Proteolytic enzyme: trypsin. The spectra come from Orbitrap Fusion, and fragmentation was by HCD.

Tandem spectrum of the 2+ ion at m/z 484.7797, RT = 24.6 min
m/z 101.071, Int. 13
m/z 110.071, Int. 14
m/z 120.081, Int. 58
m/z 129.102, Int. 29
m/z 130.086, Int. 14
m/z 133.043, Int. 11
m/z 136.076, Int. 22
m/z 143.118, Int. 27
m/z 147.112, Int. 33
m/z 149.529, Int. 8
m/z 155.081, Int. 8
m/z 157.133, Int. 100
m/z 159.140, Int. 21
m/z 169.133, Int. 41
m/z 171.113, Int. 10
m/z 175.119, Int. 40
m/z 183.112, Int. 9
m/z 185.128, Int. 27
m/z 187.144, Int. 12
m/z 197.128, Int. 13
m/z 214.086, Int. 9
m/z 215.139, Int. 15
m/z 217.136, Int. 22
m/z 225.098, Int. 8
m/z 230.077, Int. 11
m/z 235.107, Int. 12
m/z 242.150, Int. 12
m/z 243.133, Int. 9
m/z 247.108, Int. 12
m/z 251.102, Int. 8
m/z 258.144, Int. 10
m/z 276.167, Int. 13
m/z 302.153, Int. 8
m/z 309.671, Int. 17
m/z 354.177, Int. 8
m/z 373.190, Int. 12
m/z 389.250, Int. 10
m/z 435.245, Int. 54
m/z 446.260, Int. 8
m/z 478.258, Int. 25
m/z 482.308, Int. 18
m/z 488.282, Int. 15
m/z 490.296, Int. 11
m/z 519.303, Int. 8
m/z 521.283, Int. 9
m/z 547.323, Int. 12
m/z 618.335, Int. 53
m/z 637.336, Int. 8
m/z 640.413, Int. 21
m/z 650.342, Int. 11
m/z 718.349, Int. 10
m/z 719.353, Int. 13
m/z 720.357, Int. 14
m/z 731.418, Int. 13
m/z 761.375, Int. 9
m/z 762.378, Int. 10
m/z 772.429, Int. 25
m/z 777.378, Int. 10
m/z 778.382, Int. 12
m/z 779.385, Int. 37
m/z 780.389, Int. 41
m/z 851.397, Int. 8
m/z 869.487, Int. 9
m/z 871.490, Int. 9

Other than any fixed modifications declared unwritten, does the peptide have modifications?
No, none to report.

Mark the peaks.
175.119 [y1 +R], 488.282 [y4 +EAI], 772.429 [y7 +GNI], 869.487 [y8 +P], 435.245 [y8 2+], 197.128 [b2 +VP], 169.133 [a2]

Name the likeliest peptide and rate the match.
{"VPGNIEAIR": "95%"}

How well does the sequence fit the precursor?
Against the calculated m/z of 484.7798, the error is -0.2 ppm.